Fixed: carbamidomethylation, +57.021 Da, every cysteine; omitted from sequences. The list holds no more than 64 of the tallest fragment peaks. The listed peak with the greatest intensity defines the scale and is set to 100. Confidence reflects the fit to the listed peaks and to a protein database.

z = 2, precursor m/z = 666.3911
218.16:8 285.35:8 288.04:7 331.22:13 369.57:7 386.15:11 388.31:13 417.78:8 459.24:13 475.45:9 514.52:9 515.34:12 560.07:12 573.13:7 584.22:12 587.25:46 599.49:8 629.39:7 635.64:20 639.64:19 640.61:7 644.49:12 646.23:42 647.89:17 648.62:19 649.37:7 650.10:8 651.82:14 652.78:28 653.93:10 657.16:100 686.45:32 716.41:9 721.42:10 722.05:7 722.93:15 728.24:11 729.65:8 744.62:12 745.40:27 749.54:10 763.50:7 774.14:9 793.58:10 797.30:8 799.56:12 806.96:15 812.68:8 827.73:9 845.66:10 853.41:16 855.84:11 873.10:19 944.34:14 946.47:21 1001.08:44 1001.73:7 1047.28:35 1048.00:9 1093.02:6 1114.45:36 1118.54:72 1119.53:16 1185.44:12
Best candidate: NVATFLVQAGIAK
Estimated confidence: 99%
Modified residues: none | Elemental formula: C61H102N16O17 | Share of listed intensity explained: 53% | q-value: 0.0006 | Residues whose order the peaks leave open: N1-V2
Peak assignments:
218.16 8 y2
285.35 8 none
288.04 7 none
331.22 13 y3
369.57 7 none
386.15 11 b4
388.31 13 y4
417.78 8 none
459.24 13 y5
475.45 9 none
514.52 9 none
515.34 12 b5-H2O or y10-H2O²⁺
560.07 12 y11²⁺
573.13 7 none
584.22 12 none
587.25 46 y6
599.49 8 none
629.39 7 b6-NH3
635.64 20 none
639.64 19 none
640.61 7 none
644.49 12 none
646.23 42 b6
647.89 17 none
648.62 19 none
649.37 7 none
650.10 8 none
651.82 14 none
652.78 28 none
653.93 10 none
657.16 100 precursor-H2O²⁺
686.45 32 y7
716.41 9 none
721.42 10 none
722.05 7 none
722.93 15 none
728.24 11 b7-NH3
729.65 8 none
744.62 12 none
745.40 27 b7
749.54 10 none
763.50 7 none
774.14 9 none
793.58 10 none
797.30 8 none
799.56 12 y8
806.96 15 none
812.68 8 none
827.73 9 none
845.66 10 none
853.41 16 none
855.84 11 none
873.10 19 none
944.34 14 b9
946.47 21 y9
1001.08 44 none
1001.73 7 none
1047.28 35 y10
1048.00 9 none
1093.02 6 none
1114.45 36 b11
1118.54 72 y11
1119.53 16 y11 iso1
1185.44 12 b12

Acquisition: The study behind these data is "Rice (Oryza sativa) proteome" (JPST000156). Organism(s): Oryza sativa. Sample conditions: material: undifferentiated cultured cells; extract: tryptic digest; fraction: IEF fraction 4. Digestion protease: trypsin. The data come from LTQ Orbitrap. The fragment scans are low resolution (about ±0.5 m/z).